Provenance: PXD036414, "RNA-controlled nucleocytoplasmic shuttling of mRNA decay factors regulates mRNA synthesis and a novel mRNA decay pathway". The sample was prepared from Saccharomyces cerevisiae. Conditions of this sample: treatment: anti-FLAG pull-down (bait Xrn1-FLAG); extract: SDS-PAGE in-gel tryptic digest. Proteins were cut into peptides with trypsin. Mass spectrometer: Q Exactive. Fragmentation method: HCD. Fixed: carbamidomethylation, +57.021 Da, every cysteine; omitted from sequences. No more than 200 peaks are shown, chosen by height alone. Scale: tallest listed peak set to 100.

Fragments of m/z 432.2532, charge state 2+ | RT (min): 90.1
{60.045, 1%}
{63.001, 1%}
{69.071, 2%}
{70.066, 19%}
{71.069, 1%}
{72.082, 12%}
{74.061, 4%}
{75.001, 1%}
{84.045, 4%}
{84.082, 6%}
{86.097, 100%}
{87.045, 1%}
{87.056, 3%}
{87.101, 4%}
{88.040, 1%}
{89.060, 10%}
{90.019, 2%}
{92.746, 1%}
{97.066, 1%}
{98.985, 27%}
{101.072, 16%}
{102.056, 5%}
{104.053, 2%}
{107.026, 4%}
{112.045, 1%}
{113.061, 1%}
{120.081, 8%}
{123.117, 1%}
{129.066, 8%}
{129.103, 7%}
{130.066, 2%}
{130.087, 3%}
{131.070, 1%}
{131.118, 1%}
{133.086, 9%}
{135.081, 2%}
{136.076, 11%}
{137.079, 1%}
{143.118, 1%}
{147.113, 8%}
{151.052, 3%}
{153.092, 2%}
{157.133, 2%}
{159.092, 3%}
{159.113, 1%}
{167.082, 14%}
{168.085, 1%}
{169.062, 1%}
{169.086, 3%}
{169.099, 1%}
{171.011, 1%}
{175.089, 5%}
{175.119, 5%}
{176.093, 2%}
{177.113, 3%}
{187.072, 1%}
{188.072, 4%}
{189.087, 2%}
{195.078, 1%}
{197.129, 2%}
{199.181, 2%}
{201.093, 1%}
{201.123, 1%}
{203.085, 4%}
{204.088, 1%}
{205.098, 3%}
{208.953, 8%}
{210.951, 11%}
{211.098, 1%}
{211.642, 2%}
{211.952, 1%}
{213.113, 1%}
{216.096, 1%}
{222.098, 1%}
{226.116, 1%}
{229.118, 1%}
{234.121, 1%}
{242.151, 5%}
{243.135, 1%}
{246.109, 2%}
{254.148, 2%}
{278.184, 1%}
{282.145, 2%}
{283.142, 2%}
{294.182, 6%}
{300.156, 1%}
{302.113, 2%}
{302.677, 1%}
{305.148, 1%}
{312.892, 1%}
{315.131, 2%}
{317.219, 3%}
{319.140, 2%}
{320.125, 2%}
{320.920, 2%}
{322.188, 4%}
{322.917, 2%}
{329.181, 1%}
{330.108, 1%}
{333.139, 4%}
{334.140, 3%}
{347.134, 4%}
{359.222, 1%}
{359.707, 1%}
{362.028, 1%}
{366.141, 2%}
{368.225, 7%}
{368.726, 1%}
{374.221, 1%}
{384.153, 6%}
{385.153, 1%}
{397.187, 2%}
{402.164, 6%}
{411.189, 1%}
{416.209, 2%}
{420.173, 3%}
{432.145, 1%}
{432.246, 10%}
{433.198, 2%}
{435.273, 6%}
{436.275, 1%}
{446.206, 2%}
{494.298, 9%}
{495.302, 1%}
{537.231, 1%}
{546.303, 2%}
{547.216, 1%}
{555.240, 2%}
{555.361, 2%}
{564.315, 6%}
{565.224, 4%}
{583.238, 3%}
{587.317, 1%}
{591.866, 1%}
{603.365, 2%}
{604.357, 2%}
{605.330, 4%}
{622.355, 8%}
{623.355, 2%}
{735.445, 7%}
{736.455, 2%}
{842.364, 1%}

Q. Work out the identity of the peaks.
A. 147.113 y1 +K; 294.182 y2 +F; 494.298 y4 +SL; 622.355 y5 +Q; 735.445 y6 +L; 368.225 y6 2+; 129.066 b2 +GA; 242.151 b3 +L; 129.103 y1-H2O; 130.087 y1-NH3; 605.330 y5-NH3; 302.677 y5-H2O 2+; 359.222 y6-H2O 2+; 359.707 y6-NH3 2+; 101.072 a2; 329.181 internal LQS; 60.045 imm S; 84.045 imm Q-NH3; 84.082 imm K-NH3; 86.097 imm L/I; 120.081 imm F; 87.101 imm L/I iso1; 368.726 y6 2+ iso1; 495.302 y4 iso1; 623.355 y5 iso1; 736.455 y6 iso1

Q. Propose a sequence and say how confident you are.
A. {"GALQSLFK": "95%"}

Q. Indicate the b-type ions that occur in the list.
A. b2 and b3.

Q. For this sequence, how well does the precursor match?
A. By calculation the m/z is 432.2529, which means an error of +0.7 ppm.

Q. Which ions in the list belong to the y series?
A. y1, y2, y4, y5 and y6.

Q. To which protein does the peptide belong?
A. Nonsense-mediated mRNA decay protein 2 (NMD2, P38798), residues 233 to 240.